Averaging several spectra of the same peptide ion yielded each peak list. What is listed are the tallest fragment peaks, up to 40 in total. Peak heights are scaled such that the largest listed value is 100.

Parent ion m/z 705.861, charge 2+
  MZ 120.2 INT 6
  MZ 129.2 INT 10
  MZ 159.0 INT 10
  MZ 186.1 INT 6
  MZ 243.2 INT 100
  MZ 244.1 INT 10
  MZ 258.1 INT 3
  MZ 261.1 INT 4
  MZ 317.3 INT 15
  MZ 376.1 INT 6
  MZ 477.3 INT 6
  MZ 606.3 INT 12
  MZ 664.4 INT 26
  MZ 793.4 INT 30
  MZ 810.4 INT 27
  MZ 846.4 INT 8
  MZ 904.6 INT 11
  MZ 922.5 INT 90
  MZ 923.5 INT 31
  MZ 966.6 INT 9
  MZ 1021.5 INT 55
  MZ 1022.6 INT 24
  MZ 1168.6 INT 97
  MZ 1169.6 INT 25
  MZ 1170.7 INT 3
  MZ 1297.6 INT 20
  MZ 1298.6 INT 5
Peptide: IEFVEEFAELGK (confidence 0.99)
Explained intensity: 83%; Residues whose order the peaks leave open: F7-E9, L10-K12
What each peak is: y3 (317.3), y6 (664.4), y7 (793.4), y8 (922.5), y9 (1021.5), y10 (1168.6), y11 (1297.6), b2 (243.2), y1-H2O (129.2), y2-H2O (186.1), Imm-F (120.2), y8 13C (923.5), y9 13C (1022.6), y10 13C (1169.6), y11 13C (1298.6)

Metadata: The sample was prepared from Escherichia coli. Dissociation method: HCD. Low-resolution MS/MS; allow 0.5 m/z on fragment masses.